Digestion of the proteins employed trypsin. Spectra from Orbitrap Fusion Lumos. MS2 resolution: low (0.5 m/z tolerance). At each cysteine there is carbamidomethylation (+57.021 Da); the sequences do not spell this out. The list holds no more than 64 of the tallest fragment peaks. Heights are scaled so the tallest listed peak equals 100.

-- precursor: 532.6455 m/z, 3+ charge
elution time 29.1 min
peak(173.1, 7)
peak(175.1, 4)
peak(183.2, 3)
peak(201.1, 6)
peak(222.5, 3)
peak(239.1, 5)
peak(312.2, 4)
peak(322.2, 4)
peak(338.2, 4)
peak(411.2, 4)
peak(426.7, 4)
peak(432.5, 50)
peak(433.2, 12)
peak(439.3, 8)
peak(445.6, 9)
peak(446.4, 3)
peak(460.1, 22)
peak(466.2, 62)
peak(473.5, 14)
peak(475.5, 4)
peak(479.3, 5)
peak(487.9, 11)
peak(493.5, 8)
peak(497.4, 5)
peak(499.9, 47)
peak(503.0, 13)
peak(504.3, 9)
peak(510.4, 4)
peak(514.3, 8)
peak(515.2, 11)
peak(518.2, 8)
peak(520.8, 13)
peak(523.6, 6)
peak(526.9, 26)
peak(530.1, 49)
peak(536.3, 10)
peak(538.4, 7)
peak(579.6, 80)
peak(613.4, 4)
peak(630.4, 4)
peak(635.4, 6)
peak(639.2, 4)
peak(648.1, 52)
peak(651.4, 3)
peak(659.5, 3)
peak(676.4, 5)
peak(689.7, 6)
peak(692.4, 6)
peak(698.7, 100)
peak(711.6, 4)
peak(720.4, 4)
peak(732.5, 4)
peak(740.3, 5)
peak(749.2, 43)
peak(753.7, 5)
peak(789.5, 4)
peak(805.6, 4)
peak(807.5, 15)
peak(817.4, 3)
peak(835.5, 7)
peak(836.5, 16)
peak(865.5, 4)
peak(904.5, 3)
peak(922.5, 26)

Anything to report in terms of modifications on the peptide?
None to report.

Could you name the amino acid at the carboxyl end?
The residue is arginine (R).

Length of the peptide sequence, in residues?
The peptide is 14 residues long.

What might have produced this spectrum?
{"VTTHVLTTIGELRR": "near certain, 99%"}

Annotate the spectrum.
[(173.1, "a2"), (175.1, "y1"), (183.2, "b2-H2O"), (201.1, "b2"), (432.5, "y11^3"), (439.3, "b4"), (466.2, "y12^3"), (473.5, "y8^2"), (499.9, "y13^3"), (520.8, "y9-H2O^2"), (526.9, "precursor-H2O^3"), (530.1, "y9^2"), (538.4, "b5"), (579.6, "y10^2"), (613.4, "y5-NH3"), (630.4, "y5"), (648.1, "y11^2"), (651.4, "b6"), (698.7, "y12^2"), (711.6, "b13^2"), (749.2, "y13^2")]

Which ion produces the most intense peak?
The signal at m/z 698.7 is annotated y12^2: the last 12 residues (THVLTTIGELRR), charge 2+.

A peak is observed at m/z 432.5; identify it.
For m/z 432.5, the assignment is y11^3: the last 11 residues (HVLTTIGELRR), charge 3+.

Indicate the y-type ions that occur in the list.
y1, y5, y8, y9, y10, y11, y12 and y13.

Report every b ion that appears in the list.
b2, b4, b5, b6 and b13.